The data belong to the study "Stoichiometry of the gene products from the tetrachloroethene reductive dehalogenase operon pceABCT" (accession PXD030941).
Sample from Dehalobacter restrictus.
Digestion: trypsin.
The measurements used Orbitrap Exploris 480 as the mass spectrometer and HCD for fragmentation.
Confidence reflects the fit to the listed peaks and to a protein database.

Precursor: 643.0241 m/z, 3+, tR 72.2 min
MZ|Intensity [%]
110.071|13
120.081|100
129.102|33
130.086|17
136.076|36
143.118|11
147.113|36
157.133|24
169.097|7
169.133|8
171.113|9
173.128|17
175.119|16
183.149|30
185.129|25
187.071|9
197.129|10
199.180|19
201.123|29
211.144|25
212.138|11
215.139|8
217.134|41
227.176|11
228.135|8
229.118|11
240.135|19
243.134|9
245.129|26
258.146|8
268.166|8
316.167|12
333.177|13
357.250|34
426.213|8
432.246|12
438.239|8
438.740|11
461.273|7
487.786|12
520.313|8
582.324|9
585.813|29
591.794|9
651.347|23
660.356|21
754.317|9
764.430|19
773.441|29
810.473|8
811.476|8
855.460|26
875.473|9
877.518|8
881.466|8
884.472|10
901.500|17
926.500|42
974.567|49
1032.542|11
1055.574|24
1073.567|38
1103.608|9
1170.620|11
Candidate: SLILVGM(+15.99)AAPELEEIAVR [about even]
Observed mass: 1926.050 Da
Interpreted peaks: 173.128 (a2) | 175.119 (y1) | 201.123 (b2) | 811.476 (y7-H2O) | 855.460 (y16-NH3^2) | 1055.574 (y9)